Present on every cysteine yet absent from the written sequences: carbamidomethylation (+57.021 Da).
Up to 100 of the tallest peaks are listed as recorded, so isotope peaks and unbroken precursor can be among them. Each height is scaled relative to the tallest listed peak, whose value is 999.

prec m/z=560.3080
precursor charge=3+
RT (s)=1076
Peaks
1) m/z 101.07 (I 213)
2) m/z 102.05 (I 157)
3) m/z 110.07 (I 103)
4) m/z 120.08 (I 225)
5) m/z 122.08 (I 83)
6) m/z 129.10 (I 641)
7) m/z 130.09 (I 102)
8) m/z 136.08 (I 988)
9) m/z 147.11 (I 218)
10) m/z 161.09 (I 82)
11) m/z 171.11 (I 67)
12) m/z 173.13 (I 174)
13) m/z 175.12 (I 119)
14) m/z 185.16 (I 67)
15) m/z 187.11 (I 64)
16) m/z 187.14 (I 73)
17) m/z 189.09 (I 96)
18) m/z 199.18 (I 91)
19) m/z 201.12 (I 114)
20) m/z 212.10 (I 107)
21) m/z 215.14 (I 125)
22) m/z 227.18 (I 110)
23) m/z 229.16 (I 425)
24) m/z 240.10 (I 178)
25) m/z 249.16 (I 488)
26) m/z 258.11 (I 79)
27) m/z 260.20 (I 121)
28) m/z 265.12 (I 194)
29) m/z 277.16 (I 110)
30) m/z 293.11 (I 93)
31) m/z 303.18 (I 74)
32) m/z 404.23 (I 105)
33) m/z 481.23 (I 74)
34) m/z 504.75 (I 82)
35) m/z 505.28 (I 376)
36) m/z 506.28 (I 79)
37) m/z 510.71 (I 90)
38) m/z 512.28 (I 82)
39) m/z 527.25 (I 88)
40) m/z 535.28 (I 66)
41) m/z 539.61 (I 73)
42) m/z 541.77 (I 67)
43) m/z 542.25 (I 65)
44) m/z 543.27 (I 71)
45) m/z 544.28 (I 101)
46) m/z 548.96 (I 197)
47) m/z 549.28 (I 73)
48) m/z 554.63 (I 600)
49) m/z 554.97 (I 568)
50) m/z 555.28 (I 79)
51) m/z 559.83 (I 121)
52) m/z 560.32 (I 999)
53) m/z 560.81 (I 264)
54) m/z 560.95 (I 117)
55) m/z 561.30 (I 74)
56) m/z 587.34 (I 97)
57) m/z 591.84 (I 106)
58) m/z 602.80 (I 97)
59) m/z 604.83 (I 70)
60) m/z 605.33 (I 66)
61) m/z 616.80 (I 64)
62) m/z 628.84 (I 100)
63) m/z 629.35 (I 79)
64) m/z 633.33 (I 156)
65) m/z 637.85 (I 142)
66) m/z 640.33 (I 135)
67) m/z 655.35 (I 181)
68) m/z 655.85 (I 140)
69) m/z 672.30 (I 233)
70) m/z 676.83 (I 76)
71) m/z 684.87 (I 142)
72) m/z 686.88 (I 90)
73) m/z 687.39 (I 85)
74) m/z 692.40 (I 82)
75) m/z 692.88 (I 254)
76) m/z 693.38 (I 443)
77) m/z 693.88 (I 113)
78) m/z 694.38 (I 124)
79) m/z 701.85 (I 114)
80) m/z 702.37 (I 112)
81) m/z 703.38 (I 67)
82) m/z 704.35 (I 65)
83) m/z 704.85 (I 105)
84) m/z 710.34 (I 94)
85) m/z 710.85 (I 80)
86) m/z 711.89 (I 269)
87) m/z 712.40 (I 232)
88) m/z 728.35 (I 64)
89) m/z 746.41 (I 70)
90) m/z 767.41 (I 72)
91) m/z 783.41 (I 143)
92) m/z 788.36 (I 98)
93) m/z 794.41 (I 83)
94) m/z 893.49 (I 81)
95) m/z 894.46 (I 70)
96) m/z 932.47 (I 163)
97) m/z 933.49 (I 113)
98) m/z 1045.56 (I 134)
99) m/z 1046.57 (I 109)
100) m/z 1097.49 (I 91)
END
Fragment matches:
175.12: y1
303.18: y3
404.23: y4
505.28: y5
633.33: y6
746.41: y7
932.47: y9
1045.56: y10
587.34: y11²⁺
637.85: y12²⁺
783.41: y14²⁺
277.16: b2
933.49: b8
692.88: y13-H2O²⁺
693.38: y13-NH3²⁺
629.35: b11-H2O²⁺
249.16: a2
554.63: precursor-NH3³⁺
101.07: imm Q
102.05: imm E
136.08: imm Y
506.28: y5 isotope
554.97: precursor-NH3³⁺ isotope
693.88: y13-NH3²⁺ isotope
694.38: y13-NH3²⁺ 2nd isotope
1046.57: y10 isotope
Assignment: LYQTKLGELQTTAGR
Chance of being right: 0.99
PTMs: none
Calculated mass: 1677.9050 Da
Mass error: -1.7 ppm
Bond coverage: 12 of 14
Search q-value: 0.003
Measured neutral mass: 1677.902 Da
Cleavage: one end was not made by the enzyme
Stretches of unproven order: G7-E8, A13-G14

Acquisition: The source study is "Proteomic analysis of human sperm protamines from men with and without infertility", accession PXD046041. The analysed material came from Homo sapiens. Recorded for this sample: material: sperm; extract: acid-extracted protamines, gel bands of protamine 1 and 2. Enzyme: trypsin. Data were collected on Orbitrap Fusion Lumos.